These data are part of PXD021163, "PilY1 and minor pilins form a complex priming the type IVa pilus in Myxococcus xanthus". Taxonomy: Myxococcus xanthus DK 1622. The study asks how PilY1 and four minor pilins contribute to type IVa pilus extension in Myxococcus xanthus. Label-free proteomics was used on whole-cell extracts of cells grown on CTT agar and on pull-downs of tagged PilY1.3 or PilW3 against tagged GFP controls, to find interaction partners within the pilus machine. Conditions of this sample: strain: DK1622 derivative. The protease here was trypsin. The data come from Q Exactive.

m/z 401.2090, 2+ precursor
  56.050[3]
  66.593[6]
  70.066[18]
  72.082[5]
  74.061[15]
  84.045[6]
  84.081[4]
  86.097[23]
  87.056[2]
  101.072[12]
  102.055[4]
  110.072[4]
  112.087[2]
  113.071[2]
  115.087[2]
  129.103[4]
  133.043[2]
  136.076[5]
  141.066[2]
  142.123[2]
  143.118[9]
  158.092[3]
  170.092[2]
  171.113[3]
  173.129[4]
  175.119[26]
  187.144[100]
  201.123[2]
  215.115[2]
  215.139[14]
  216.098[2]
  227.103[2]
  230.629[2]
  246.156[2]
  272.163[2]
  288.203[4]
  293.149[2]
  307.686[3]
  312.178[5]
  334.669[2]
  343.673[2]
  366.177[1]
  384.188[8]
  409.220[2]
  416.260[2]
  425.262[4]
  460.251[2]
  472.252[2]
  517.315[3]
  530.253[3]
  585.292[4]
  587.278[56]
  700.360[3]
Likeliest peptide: TLGEPER [95%]
Monoisotopic mass: 800.4028 Da
Matched intensity: 74%
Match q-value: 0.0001
Organism: Myxococcus xanthus
Observed mass: 800.403 Da
Residues whose order the peaks leave open: E4-E6
Assignments:
* 70.066 = immonium P
* 74.061 = a1
* 84.045 = immonium E-H2O
* 86.097 = immonium L/I
* 102.055 = immonium E
* 112.087 = immonium R-NH3
* 143.118 = internal LG-CO
* 158.092 = y1-NH3
* 171.113 = internal LG
* 175.119 = y1
* 187.144 = a2
* 215.139 = b2
* 227.103 = internal EP
* 272.163 = b3
* 384.188 = y3-NH3
* 530.253 = y4
* 587.278 = y5
* 700.360 = y6